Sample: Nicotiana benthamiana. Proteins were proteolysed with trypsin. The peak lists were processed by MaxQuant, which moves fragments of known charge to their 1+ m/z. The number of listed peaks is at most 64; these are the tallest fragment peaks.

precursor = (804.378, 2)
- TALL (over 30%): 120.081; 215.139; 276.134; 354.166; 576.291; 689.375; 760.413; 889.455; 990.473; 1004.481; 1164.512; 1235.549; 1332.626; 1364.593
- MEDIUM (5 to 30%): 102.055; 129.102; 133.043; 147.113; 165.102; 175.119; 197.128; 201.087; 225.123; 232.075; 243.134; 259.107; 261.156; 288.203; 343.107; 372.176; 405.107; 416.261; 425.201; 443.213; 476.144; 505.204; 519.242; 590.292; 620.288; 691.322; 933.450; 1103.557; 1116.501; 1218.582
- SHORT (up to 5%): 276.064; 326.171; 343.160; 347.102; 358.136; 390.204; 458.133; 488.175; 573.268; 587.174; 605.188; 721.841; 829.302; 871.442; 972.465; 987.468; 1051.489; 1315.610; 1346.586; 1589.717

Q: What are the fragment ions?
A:
* 102.055 = imm. E
* 120.081 = imm. F
* 129.102 = y1-H2O
* 147.113 = y1
* 259.107 = b2-NH3
* 261.156 = y2
* 276.134 = b2
* 343.160 = internal-NDI
* 358.136 = internal-QND
* 488.175 = b4-NH3
* 505.204 = b4
* 519.242 = y4
* 620.288 = y5
* 691.322 = y6
* 721.841 = y13-H2O^2
* 933.450 = y8
* 972.465 = y9-H2O
* 990.473 = y9
* 1103.557 = y10
* 1315.610 = y12-NH3
* 1332.626 = y12

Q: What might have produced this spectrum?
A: FQNDIGELATEENK 0.99

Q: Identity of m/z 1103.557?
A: The peak at m/z 1103.557 comes from y10, that is, the last 10 residues (IGELATEENK), charge 1+.

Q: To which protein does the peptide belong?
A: Translation initiation factor IF-3 (LOC104227157, A0A1U7WTR5, Nicotiana sylvestris), residues 215 to 228 (not unique: other genes encoding it, 1).

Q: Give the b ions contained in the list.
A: b2 and b4.